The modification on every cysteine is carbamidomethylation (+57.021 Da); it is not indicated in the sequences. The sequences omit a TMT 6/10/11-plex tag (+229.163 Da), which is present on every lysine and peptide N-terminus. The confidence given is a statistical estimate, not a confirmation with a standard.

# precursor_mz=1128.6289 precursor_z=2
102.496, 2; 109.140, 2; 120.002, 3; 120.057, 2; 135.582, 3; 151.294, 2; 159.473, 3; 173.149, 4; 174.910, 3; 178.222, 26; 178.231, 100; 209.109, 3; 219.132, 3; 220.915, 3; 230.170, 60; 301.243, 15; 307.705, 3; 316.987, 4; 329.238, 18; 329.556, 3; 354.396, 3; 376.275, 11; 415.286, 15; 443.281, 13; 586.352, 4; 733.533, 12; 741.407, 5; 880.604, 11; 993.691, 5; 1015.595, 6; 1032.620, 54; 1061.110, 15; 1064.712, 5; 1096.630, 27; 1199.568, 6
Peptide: VNM[+15.9949]NTEEEALFKK
Confidence: firm
Calculated mass: 2255.2440 Da
Error: -0.3 ppm
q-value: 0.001
Order taken from the database: M3-E8
What each peak is:
* 230.170 = tag ion
* 301.243 = a(1)
* 329.238 = b(1)
* 376.275 = y(1)
* 415.286 = a(2)
* 443.281 = b(2)
* 733.533 = y(2)
* 741.407 = b(5)-CH4SO
* 880.604 = y(3)
* 993.691 = y(4)
* 1064.712 = y(5)
* 1096.630 = prec-CH4SO++
* 1199.568 = b(9)-CH4SO

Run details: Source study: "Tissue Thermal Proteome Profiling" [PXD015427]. Derived from Rattus norvegicus. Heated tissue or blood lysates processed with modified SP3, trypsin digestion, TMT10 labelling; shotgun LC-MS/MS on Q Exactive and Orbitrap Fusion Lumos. Peptides were generated by digestion with trypsin. MS2 fragmentation method: HCD.